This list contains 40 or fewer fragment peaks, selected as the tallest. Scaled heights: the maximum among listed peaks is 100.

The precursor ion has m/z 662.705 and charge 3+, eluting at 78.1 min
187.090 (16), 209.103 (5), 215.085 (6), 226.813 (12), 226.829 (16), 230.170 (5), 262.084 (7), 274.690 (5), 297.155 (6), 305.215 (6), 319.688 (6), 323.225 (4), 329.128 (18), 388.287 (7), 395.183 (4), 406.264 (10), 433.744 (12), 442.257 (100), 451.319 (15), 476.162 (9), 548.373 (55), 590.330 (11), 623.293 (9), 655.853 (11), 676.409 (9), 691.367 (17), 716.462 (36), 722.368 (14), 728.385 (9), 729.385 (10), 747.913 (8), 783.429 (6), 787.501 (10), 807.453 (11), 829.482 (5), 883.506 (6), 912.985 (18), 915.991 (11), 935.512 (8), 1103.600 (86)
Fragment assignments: {"676.409": "y6", "807.453": "y7 +M", "935.512": "y8 +Q", "1103.600": "y10 +PA", "883.506": "b5", "442.257": "b5++", "590.330": "b8++ +PAQ", "655.853": "b9++ +M", "691.367": "b10++ +A", "747.913": "b11++ +L", "783.429": "b12++ +A", "319.688": "b3-NH3++", "433.744": "b5-NH3++", "297.155": "int(PAQ)", "305.215": "whole tag"}
Top candidate: [TMTpro]-RHGLDPAQMALAFVR
Estimated probability: 0.99
Modified residues: a TMTpro tag on the N-terminus | Chemical formula: C82[13C]7H145N25[15N]2O22S | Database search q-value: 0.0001 | Observed mass: 1985.093 Da

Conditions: enzyme=trypsin. Which instrument? Orbitrap Fusion Lumos.